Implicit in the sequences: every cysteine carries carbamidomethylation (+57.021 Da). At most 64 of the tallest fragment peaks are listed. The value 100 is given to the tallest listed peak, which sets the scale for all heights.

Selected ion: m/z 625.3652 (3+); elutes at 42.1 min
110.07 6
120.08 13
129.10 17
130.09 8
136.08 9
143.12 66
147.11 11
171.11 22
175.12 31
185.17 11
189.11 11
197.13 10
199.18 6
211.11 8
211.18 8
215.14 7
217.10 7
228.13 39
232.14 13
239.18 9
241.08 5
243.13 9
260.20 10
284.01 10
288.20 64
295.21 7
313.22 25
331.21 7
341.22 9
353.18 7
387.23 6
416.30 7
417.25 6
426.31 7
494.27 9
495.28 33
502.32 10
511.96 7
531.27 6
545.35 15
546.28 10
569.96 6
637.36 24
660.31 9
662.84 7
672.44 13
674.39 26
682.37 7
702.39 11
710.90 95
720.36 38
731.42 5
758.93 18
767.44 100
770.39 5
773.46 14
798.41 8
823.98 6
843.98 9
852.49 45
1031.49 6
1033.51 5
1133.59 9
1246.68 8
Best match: GLGILFSNGKRWKEIR
Confidence in the match: 99%
Next best: none found
PTMs: none; Monoisotopic mass: 1873.0686 Da; Precursor mass error: +2.7 ppm; Bond coverage: 10 of 15; From protein: Cytochrome P450 2C18 (CYP2C18, P33260); Measured neutral mass: 1873.074 Da; Stretches of unproven order: G1-L2, S7-R11
Identified fragments:
| m/z | ion |
|---|---|
| 175.12 | y1 +R |
| 288.20 | y2 +I |
| 417.25 | y3 +E |
| 545.35 | y4 +K |
| 731.42 | y5 +W |
| 637.36 | y10^2 |
| 710.90 | y11^2 +F |
| 767.44 | y12^2 +L |
| 823.98 | y13^2 +I |
| 852.49 | y14^2 +G |
| 171.11 | b2 +GL |
| 228.13 | b3 +G |
| 341.22 | b4 +I |
| 702.39 | y11-NH3^2 |
| 758.93 | y12-NH3^2 |
| 843.98 | y14-NH3^2 |
| 143.12 | a2 |
| 313.22 | a4 |
| 215.14 | EI-CO internal |
| 243.13 | EI internal |
| 120.08 | immonium F |

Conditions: Sample: Homo sapiens. Protease used: trypsin. Fragmented using HCD.